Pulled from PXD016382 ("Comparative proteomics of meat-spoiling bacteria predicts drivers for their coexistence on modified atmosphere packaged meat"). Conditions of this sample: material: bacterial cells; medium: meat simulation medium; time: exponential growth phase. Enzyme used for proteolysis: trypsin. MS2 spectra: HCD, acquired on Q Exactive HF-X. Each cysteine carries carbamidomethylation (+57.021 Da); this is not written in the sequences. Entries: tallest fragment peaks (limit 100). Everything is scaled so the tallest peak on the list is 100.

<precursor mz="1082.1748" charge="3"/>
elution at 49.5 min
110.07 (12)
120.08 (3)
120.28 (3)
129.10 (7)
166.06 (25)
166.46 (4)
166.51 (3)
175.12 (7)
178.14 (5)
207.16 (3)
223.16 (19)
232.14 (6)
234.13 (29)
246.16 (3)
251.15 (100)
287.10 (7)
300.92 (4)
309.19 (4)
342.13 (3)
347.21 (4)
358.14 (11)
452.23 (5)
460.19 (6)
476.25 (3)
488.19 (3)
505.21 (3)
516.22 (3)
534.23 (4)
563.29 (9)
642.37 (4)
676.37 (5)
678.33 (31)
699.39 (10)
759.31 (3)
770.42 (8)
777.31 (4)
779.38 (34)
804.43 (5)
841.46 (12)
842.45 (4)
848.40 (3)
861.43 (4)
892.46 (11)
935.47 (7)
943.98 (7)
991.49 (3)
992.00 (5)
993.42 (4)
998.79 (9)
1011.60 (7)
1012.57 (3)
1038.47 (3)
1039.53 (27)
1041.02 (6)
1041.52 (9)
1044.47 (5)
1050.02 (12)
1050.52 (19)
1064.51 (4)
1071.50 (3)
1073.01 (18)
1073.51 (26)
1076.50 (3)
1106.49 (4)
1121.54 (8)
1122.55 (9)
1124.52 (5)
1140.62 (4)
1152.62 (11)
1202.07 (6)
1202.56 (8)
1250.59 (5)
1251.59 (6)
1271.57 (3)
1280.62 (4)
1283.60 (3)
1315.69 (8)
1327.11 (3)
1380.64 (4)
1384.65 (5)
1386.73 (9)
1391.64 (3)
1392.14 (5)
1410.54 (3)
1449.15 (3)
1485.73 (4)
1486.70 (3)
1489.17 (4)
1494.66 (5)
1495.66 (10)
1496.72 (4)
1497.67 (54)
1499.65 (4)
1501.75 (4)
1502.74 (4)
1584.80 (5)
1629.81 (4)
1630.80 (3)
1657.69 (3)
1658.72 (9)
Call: LHPDESYGGFCPYHGNCLEGIAAGPAIEGR
How sure: 99%
Elemental formula: C141H206N40O45S2
Bonds covered: 18 of 29
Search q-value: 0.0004
Source protein: Fructokinase (RAK27_00030, A0AAW9K0W6)
Position in protein: 159-188
Precursor neutral mass: 3243.503 Da
Residues whose order the peaks leave open: G8-F10, P12-Y13, G15-L18, E19-I21, P25-E28
Fragment annotation: H immonium (110.07), F immonium (120.08), y1 (175.12), a2 (223.16), y2 (232.14), b2 (251.15), internal-PDE (342.13), internal-CLEG (460.19), y6 (642.37), y7 (699.39), y8 (770.42), y9 (841.46), y17^2+ (861.43), y19^2+ (991.49), y19^2+ 13C (992.00), y28^3+ (998.79), y29^3+ (1044.47), y20^2+ (1071.50), p-17^3+ (1076.50), y12 (1140.62), y23^2+ (1202.07), y24^2+ (1283.60), y25^2+ (1327.11), y26^2+ (1391.64), y26^2+ 13C (1392.14), y27^2+ (1449.15), y28-17^2+ (1489.17), y28^2+ (1497.67), y16 (1584.80)
Likely co-fragmented peptide: DGNAFYDEEGEMQLSETAR, 2+, precursor 1081.47. Ions: y2 (246.16), b3 (287.10), y3 (347.21), b4 (358.14), y4 (476.25), b5 (505.21), y5 (563.29), y6 (676.37), y7 (804.43), y8 (935.47), y9 (1064.51), y10 (1121.54), y11 (1250.59), y13 (1494.66)